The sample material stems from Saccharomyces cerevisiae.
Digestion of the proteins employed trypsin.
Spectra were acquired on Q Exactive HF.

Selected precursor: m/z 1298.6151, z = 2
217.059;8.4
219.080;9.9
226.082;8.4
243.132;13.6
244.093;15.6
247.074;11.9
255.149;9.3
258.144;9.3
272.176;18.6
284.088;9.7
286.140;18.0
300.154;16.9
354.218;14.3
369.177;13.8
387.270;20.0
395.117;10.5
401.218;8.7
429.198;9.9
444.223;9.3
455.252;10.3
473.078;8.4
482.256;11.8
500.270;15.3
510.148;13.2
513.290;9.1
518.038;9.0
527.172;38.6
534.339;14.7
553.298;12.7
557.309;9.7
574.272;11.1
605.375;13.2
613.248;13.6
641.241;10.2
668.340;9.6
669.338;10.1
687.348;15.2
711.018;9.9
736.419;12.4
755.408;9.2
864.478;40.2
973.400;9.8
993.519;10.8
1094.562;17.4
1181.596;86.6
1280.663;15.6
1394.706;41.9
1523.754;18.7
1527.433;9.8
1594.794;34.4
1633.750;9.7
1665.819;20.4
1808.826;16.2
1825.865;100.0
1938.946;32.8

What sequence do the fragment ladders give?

Precursor at m/z 1298.6151 and 2+, hence neutral mass 2595.216 Da.

y ions: C-terminus first, starting mass water plus a proton (19.018):
y? 387.270: +368.252 = an unresolved gap
y? 534.339: +147.069 = F
y? 605.375: +71.036 = A
y? 736.419: +131.044 = M
y? 864.478: +128.059 = Q
y? 993.519: +129.041 = E
y? 1094.562: +101.043 = T
y? 1181.596: +87.034 = S
y? 1280.663: +99.067 = V
y? 1394.706: +114.043 = N
y? 1523.754: +129.048 = E
y? 1594.794: +71.040 = A
y? 1665.819: +71.025 = A
y? 1825.865: +160.046 = C(+57.02)
y? 1938.946: +113.081 = L/I
What remains between the final y ion and the whole peptide (MH+)? 657.28 = an unresolved gap

These singly charged ions give only part of the sequence: {657.28}LC(cam)AAENVSTEQMAF{368.252}. Each L may be isoleucine.

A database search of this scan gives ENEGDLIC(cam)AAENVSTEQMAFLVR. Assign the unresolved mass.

ENEGDL weighs 657.261, for the gap of 657.28.
LVR weighs 368.254, for the gap of 368.252.
Its calculated mass is 2595.195 Da, and the precursor gives 2595.216.

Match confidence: high
Peak identities: 226.082 [b2-H2O], 244.093 [b2], 286.140 [int. GDL], 387.270 [y3], 527.172 [b5-H2O], 534.339 [y4], 605.375 [y5], 641.241 [b6-NH3], 736.419 [y6], 864.478 [y7], 993.519 [y8], 1094.562 [y9], 1181.596 [y10], 1280.663 [y11], 1394.706 [y12], 1523.754 [y13], 1594.794 [y14], 1665.819 [y15], 1808.826 [y16-NH3], 1825.865 [y16], 1938.946 [y17]